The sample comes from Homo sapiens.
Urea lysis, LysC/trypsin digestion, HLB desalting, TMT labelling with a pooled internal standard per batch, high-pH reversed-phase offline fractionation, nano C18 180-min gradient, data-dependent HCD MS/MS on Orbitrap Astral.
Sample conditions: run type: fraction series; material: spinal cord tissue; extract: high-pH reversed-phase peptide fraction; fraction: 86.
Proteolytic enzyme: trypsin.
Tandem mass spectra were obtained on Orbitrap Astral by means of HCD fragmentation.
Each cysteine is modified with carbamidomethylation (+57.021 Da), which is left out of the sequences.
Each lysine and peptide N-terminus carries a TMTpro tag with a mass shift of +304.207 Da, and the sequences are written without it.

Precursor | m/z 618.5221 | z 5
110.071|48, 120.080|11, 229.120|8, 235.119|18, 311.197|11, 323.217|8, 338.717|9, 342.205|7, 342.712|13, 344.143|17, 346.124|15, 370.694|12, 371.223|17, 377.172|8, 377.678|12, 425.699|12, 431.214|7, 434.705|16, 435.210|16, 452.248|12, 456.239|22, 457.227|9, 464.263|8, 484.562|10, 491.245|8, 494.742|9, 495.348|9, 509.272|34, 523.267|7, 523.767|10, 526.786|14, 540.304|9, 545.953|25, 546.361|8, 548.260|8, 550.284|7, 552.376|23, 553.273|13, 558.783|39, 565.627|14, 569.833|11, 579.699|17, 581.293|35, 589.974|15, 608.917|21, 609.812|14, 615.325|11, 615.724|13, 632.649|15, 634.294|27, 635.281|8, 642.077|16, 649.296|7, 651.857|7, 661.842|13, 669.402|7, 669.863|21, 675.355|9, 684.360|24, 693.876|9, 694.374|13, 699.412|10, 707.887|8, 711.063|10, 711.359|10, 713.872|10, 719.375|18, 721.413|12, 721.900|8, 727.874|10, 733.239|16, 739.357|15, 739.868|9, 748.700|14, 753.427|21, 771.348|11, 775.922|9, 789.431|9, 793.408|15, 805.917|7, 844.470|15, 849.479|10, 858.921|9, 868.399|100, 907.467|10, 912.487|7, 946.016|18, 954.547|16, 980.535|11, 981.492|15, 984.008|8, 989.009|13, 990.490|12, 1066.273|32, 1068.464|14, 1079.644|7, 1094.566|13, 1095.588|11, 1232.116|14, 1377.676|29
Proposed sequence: M(+15.99)EIVDHALHALTDEVIIPHSGWER 99%
Elemental formula: C131[13C]7H215N35[15N]2O41S
Calculated monoisotopic mass: 3087.5772 Da
Precursor error: -1.0 ppm
Matched intensity: 37%
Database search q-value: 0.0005
Peak identities:
m/z 868.399: y7+
m/z 110.071: Imm-H
m/z 558.783: b7++
m/z 581.293: b2+
m/z 634.294: y5+
m/z 456.239: b9+++
m/z 719.375: b10++
m/z 344.143: int(DEV)
m/z 435.210: y7++ isotope
m/z 434.705: y7++
m/z 632.649: b14+++
m/z 844.470: b5-CH4SO+
m/z 981.492: y8+
m/z 346.124: int(TDE)
m/z 1094.566: y9+
m/z 989.009: b15-H2O++
m/z 661.842: y11++
m/z 694.374: b3+
m/z 425.699: y7-H2O++
m/z 452.248: b1+
m/z 615.325: b8++
m/z 771.348: y6+
m/z 775.922: b11++
m/z 457.227: int(EIVD)
m/z 491.245: y8++
m/z 377.172: y6-H2O++
m/z 523.267: b6++